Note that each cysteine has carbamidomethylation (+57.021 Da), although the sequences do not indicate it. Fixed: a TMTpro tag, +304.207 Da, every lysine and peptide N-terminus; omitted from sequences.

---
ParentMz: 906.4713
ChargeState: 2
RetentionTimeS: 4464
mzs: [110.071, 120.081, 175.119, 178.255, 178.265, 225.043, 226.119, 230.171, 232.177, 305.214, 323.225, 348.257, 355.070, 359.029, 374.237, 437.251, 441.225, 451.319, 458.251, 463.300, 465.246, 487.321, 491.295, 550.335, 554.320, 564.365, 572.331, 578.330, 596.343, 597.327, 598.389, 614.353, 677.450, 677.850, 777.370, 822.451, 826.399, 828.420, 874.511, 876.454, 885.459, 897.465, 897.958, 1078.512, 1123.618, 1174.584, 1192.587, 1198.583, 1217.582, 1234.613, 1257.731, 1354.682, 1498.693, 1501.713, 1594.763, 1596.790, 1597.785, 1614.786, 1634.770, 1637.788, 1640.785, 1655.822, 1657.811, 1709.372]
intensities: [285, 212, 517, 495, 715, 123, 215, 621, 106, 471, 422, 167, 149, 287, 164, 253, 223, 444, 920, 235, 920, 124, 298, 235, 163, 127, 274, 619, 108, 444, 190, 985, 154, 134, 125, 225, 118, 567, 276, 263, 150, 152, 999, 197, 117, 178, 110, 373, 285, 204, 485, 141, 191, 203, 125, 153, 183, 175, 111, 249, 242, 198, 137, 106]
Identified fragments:
y1: 175.119
y3: 458.251
y4: 614.353
y9: 1234.613
b1: 465.246
b2: 578.330
b4: 822.451
b7: 1198.583
b8: 1354.682
b8++: 677.850
y3-NH3: 441.225
y4-H2O: 596.343
y4-NH3: 597.327
y6-NH3: 826.399
y9-NH3: 1217.582
a1: 437.251
a2: 550.335
prec-H2O++: 897.465
prec-NH3++: 897.958
internal PFFNDR: 777.370
Imm-F: 120.081
whole tag: 305.214
Possible identities:
1. CLPFFNDRPWR [99%]
Modified residues: only the fixed ones
Chemical formula: C78[13C]7H123N21[15N]2O19S
Error: +1.0 ppm
Intensity explained: 46%
Backbone bonds with an ion: 6 of 10
Protein: Laminin subunit gamma-1 (Lamc1, P02468)
Protein positions: 317-327
Precursor neutral mass: 1810.928 Da
Residues whose order the peaks leave open: P3-F4, F5-D7, P9-W10

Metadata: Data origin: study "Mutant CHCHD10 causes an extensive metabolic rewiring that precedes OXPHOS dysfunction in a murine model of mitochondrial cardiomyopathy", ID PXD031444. The sample under study is from Mus musculus. Sample details: material: heart. The protein sample was treated with trypsin for digestion. Mass spectrometer: Orbitrap Fusion Lumos. Fragmentation method: HCD.